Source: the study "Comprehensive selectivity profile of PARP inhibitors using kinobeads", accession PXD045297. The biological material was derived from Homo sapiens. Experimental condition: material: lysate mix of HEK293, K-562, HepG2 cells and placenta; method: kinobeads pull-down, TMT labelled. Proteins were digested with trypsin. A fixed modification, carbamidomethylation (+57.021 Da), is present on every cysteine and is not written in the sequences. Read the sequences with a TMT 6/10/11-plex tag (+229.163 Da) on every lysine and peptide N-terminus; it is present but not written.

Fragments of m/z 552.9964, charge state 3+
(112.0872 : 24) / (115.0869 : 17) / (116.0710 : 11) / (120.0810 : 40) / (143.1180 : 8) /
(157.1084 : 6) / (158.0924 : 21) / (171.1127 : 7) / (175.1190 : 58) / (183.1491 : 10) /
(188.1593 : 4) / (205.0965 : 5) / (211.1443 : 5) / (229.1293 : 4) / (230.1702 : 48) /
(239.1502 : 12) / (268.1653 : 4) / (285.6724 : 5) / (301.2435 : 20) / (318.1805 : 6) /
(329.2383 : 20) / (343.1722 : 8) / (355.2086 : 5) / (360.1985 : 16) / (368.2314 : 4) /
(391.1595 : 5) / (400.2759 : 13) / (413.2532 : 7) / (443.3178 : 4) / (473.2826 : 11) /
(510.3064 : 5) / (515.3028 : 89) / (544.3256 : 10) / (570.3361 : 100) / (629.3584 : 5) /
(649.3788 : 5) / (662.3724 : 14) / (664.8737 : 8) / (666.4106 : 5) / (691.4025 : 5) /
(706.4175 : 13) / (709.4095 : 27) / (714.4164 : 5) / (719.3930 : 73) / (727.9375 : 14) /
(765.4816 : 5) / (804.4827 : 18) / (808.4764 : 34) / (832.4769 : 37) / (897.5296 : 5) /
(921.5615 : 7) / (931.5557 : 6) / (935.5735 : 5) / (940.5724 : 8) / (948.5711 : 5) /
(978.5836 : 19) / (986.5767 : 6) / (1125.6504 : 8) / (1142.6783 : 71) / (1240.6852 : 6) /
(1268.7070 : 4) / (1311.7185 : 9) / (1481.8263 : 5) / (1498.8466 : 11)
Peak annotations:
175.1190  y1
360.1985  y4
473.2826  y5
570.3361  y6
285.6724  y6²⁺
413.2532  y8²⁺
1142.6783  y11
629.3584  y12²⁺
664.8737  y13²⁺
329.2383  b1
400.2759  b2
515.3028  b3
662.3724  b4
719.3930  b5
832.4769  b6
544.3256  b8²⁺
706.4175  b12²⁺
157.1084  y1-H2O
158.0924  y1-NH3
229.1293  y2-NH3
343.1722  y4-NH3
709.4095  y7-NH3
355.2086  y7-NH3²⁺
808.4764  y8-NH3
921.5615  y9-NH3
978.5836  y10-NH3
1125.6504  y11-NH3
1240.6852  y12-NH3
1311.7185  y13-NH3
301.2435  a1
691.4025  a5
804.4827  a6
143.1180  int GL-CO
171.1127  int GL
183.1491  int PL-CO
205.0965  int FG
211.1443  int PL
268.1653  int PLG
318.1805  int FGL
391.1595  int ADFG
112.0872  immonium R-NH3
120.0810  immonium F
230.1702  whole tag
Top candidate: VADFGLVRPLGGAR
How sure: secure
Elemental formula: C72[13C]4H126N21[15N]O19
Calculated mass: 1655.9674 Da
Mass error: -0.0 ppm
Bond coverage: 11 of 13
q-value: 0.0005
Species: Homo sapiens
Order not fixed by the main ion series: V7-R8